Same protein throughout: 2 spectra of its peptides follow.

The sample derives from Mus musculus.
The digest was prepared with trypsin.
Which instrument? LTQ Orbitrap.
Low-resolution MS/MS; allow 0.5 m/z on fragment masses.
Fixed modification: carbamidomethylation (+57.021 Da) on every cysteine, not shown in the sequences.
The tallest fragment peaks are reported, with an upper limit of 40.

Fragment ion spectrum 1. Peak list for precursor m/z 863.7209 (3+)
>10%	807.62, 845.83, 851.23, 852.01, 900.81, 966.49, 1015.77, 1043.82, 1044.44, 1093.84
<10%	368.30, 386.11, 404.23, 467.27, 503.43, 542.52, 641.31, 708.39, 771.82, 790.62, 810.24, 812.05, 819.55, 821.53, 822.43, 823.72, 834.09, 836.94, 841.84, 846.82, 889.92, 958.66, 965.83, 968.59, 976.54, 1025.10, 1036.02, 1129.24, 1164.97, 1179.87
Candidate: SGSTAVGVMVSPTHM[+15.9949]YFINCGDSR (secure, 98%)
Fragment matches:
- b5+, 404.23
- b6+, 503.43
- b9+, 790.62
- y13++, 807.62
- y7+, 821.53
- y14++, 851.23
- y15++, 900.81
- b11-H2O+, 958.66
- y8+, 968.59
- b11+, 976.54
- y17++, 1015.77
- y18++, 1044.44
- y19++, 1093.84
- y20++, 1129.24
- y21++, 1179.87

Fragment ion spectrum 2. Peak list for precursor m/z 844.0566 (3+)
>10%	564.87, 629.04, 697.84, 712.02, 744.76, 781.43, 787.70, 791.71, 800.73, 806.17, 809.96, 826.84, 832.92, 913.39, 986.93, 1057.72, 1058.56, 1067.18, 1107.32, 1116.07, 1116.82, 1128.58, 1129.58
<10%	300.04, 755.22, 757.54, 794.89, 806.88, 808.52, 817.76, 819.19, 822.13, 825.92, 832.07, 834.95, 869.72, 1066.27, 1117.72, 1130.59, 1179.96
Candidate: NGQVCFSTQDHKPCNPVEKER (secure, 99%)
Fragment matches:
- b3+, 300.04
- y9++, 564.87
- y10++ or b11-H2O++, 629.04
- y11++, 697.84
- y18+++, 744.76
- y12++, 755.22
- y6+, 757.54
- y20+++, 806.17
- y13-H2O++, 809.96
- y13++, 819.19
- y14++, 869.72
- y15++, 913.39
- y16++, 986.93
- y17-H2O++, 1057.72
- y18-H2O++ or y18-NH3++, 1107.32
- y18++, 1116.07
- y9+, 1128.58
- y9+ 13C, 1129.58
- y19++, 1179.96

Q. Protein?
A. Protein phosphatase 1B (Ppm1b, P36993).

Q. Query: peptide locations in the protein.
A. SGSTAVGVMVSPTHMYFINCGDSR (130-153), NGQVCFSTQDHKPCNPVEKER (159-179).

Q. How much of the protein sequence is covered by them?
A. covered=45; length=390 residues; coverage=12%